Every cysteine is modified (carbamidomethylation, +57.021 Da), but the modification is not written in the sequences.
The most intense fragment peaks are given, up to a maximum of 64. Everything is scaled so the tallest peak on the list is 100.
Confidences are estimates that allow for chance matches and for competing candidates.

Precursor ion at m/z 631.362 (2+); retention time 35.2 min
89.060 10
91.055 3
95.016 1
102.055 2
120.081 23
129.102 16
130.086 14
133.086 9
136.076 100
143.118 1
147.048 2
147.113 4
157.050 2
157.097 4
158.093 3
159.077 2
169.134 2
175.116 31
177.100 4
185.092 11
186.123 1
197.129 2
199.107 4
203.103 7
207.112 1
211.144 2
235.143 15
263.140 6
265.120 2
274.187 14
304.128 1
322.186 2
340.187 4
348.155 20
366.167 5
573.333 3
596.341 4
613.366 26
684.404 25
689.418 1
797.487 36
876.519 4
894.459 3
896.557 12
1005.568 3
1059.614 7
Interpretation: TTYVLAPLEVR
Probability: 99%
Cleavages seen: 7 of 10 | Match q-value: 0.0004 | Source protein: Uncharacterized protein (LMXM_07_1150, E9ALD4) | Residues: 655-665 | Protein's organism: Leishmania mexicana | Precursor neutral mass: 1260.709 Da
Fragment ions: immonium E 102.055 | immonium Y 136.076 | y1-NH3 158.093 | y1 175.116 | b2-H2O 185.092 | b2 203.103 | internal PL 211.144 | internal YV-CO 235.143 | internal YV 263.140 | internal TY 265.120 | y2 274.187 | internal PLE 340.187 | b3-H2O 348.155 | b3 366.167 | y5-NH3 596.341 | y5 613.366 | y6 684.404 | y7 797.487 | y8 896.557 | y9 1059.614

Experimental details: organism=Leishmania mexicana MHOM/GT/2001/U1103. The study defines the protein composition of the Leishmania mexicana promastigote flagellum. Promastigotes were deflagellated by calcium shock and mechanical shearing; isolated flagella and deflagellated cell bodies were each split into detergent-soluble and detergent-insoluble fractions, and the four fractions were compared by label-free spectral index quantitation (SINQ) to find proteins enriched in each. Experimental condition: run type: fraction series; time: promastigote stage; material: deflagellated cell bodies; extract: detergent-soluble (1% octylglucoside supernatant); fraction: gel slice 3. Enzyme: trypsin. For these measurements the instrument was Q Exactive.